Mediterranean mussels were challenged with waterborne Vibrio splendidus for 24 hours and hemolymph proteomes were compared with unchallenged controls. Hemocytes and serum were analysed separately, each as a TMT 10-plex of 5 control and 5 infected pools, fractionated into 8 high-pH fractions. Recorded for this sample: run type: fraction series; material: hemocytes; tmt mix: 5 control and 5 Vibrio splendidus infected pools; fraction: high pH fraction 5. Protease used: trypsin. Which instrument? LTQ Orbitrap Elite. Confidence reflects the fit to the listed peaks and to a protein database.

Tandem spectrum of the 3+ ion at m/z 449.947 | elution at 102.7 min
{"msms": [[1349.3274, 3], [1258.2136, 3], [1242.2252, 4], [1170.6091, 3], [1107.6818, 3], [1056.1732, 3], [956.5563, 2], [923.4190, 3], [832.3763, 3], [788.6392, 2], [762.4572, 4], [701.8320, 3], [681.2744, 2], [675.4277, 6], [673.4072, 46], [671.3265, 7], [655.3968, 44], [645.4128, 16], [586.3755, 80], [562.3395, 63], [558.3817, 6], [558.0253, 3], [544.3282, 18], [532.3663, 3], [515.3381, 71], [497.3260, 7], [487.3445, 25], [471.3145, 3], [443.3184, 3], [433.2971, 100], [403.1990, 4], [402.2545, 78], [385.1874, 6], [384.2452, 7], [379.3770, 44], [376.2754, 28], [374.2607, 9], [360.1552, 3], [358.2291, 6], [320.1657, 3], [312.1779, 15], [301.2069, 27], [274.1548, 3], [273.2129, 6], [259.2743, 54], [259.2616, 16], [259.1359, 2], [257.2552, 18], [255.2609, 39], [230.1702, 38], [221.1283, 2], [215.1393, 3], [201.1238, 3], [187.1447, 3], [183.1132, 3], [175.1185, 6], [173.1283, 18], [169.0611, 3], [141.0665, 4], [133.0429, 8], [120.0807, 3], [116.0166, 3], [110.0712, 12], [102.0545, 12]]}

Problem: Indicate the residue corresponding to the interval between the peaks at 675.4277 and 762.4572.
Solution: Subtraction gives 87.0295, which matches the residue mass of serine (S) (87.0320).

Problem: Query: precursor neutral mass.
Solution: 1346.819 Da, calculated as (m/z − 1.00728) × 3.

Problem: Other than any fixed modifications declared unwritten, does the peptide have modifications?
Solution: Yes. Present: a TMT 6/10/11-plex tag on the N-terminus and a TMT 6/10/11-plex tag on K9.

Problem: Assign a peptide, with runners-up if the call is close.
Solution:
#1 [+229.1629]-ATIASLEGK[+229.1629] (very strong)

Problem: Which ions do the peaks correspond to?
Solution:
Imm-E 102.0545
int SL-CO 173.1283
int SL-H2O 183.1132
int TI-CO 187.1447
int SL 201.1238
int TI 215.1393
whole tag 230.1702
a1 273.2129
b1 301.2069
a2 374.2607
y1 376.2754
b2-H2O 384.2452
b2 402.2545
y2 433.2971
a3 487.3445
b3-H2O 497.3260
b3 515.3381
y3-H2O 544.3282
a4 558.3817
y3 562.3395
b4 586.3755
a5 645.4128
b5-H2O 655.3968
b5 673.4072
y4 675.4277
y5 762.4572

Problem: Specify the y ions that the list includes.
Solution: y1, y2, y3, y4 and y5.

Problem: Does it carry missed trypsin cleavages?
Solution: None present.